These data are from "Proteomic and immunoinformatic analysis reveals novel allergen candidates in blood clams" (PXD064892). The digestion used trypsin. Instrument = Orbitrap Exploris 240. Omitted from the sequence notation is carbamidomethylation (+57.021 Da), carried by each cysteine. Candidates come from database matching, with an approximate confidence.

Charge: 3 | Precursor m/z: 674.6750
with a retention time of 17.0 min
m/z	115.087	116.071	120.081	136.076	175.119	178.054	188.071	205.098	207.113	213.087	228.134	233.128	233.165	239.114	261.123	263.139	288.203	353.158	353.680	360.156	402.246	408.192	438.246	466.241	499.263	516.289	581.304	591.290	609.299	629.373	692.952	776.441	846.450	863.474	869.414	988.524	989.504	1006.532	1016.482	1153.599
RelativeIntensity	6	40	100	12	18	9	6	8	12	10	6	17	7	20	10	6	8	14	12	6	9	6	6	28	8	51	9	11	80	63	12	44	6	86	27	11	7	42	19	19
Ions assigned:
  120.081 F immonium
  136.076 Y immonium
  175.119 y1
  228.134 NL internal
  233.128 PY-CO internal
  239.114 b2
  261.123 PY internal
  288.203 y2
  353.158 b3
  353.680 b6++
  402.246 y3
  408.192 PYF internal
  438.246 a4
  466.241 b4
  499.263 y4-NH3
  516.289 y4
  581.304 a5
  591.290 b5-H2O
  609.299 b5
  629.373 y5
  776.441 y6
  846.450 y7-NH3
  863.474 y7
  869.414 b7
  988.524 y8-H2O
  989.504 y8-NH3
  1006.532 y8
  1016.482 b8
  1153.599 y9
Ranked matches: {"THNLE(me)PYFE(me)SFINNLR": 0.90}
Monoisotopic mass: 2021.0007 Da
Precursor error: +1.2 ppm
Precursor neutral mass: 2021.003 Da
Residues the ladder does not order: T1-H2